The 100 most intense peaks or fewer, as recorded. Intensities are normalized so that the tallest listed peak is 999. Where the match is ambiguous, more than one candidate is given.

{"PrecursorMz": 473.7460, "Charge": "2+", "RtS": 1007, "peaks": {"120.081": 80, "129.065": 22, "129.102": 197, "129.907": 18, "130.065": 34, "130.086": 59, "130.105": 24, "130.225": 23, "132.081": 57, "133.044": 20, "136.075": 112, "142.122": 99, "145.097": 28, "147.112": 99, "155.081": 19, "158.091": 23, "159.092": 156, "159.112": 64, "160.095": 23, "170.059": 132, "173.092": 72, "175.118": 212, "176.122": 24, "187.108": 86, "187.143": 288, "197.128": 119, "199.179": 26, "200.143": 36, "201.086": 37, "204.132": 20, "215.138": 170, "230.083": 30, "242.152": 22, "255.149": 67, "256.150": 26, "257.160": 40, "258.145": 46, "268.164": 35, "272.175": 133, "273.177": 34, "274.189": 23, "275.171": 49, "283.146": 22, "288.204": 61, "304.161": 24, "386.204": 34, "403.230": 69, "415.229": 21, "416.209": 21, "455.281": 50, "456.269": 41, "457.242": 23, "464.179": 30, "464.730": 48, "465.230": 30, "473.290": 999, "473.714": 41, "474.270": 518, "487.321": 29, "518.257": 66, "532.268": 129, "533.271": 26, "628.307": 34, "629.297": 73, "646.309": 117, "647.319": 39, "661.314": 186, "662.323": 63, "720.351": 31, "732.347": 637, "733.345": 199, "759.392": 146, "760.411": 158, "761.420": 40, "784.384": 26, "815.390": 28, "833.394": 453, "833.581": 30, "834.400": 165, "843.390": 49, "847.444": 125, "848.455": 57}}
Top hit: ITAEEVER
Match probability: 99%
Runners-up: none
PTMs: none
Calculated monoisotopic mass: 945.4767 Da
Error: +0.8 ppm
Intensity explained: 40%
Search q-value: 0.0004
From protein: TraB domain-containing protein (CELE_F38A5.2, H2KZA2)
Residues: 307-314
Precursor neutral mass: 945.477 Da
Peak assignments: y6 732.347 | y7 833.394 | a2 187.143 | y1 175.118 | y6+i 733.345 | y5 661.314 | b2 215.138 | y7+i 834.400 | y4 532.268 | b2-H2O 197.128 | internal-TA 173.092 | y3 403.230 | y5+i 662.323 | parent-H2O^2 464.730 | internal-AE 201.086 | b3-H2O 268.164 | y3-NH3 386.204 | parent-H2O^2+i 465.230 | y7-H2O 815.390 | internal-TA-CO 145.097 | y4+i 533.271 | y1+i 176.122 | y2 304.161 | y1-NH3 158.091 | internal-TA-H2O 155.081

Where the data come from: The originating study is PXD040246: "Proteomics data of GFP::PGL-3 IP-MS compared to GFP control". The sample analysed here came from Caenorhabditis elegans. Recorded for this sample: material: embryos; treatment: heat stress (26 °C); extract: GFP-Trap immunoprecipitation. enzyme=trypsin. Acquisition: HCD on Orbitrap Exploris 480.